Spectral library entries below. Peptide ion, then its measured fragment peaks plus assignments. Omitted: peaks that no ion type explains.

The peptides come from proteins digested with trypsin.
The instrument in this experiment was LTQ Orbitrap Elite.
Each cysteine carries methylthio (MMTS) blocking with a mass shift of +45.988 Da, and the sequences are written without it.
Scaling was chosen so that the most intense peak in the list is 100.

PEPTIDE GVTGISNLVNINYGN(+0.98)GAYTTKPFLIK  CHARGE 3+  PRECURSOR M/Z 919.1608
129.102 49.9 [a2]
136.076 16.5 [immonium Y]
147.113 13.2 [y1]
157.097 29.3 [b2]
228.134 22.9 [int NL]
258.145 26.2 [b3]
297.156 58.3 [b4-H2O]
315.166 82.3 [b4]
400.255 52.3 [a5]
414.235 14.3 [int SNLV]
428.251 31.3 [b5]
617.403 49.1 [y5]
619.859 14.3 [y11 2+]
677.371 15.8 [y12 2+]
705.885 24.6 [y13 2+]
725.384 15.0 [b8-NH3]
742.409 18.4 [b8]
787.419 22.0 [y14 2+]
844.439 56.4 [y15 2+]
900.980 29.4 [y16 2+]
947.591 21.8 [y8]
958.002 89.2 [y17 2+]
1007.536 83.9 [y18 2+]
1064.077 25.9 [y19 2+]
1110.656 19.8 [y9]
1121.099 30.3 [y20 2+]
1156.105 19.9 [y21-NH3 2+]
1164.615 100.0 [y21 2+]
1238.715 27.1 [y11]
1249.668 20.2 [y23 2+]
1300.192 15.2 [y24 2+]
1353.742 21.4 [y12]
1410.763 50.2 [y13]
1573.829 19.4 [y14]
1687.867 21.8 [y15]
ID confidence: 99%

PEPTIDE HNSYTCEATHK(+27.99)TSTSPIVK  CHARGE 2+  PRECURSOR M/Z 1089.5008
110.070 8.5 [immonium H]
246.180 7.5 [y2]
252.108 34.6 [b2]
339.140 10.0 [b3]
456.317 32.4 [y4]
502.205 8.8 [b4]
543.350 11.4 [y5]
603.251 6.4 [b5]
731.433 8.1 [y7]
832.479 13.2 [y8]
852.841 18.8 [b15-H2O 2+]
861.846 16.3 [b15 2+]
881.292 10.6 [b7]
901.372 13.4 [b16-H2O 2+]
910.373 6.8 [b16 2+]
957.909 8.3 [b17-H2O 2+]
963.951 16.7 [y17 2+]
966.915 51.5 [b17 2+]
988.571 12.2 [y9]
1007.444 7.3 [b18-H2O 2+]
1016.449 49.5 [b18 2+]
1020.974 42.0 [y18 2+]
1053.374 9.2 [b9]
1080.495 100.0 [precursor-H2O 2+]
1125.627 15.6 [y10]
1190.431 7.5 [b10]
1226.676 15.1 [y11]
1297.714 13.2 [y12]
1346.529 9.9 [b11]
1575.751 11.0 [y14]
1676.804 13.3 [y15]
1704.685 8.1 [b15-H2O]
1722.672 10.3 [b15]
1926.891 9.1 [y17]
ID confidence: 90%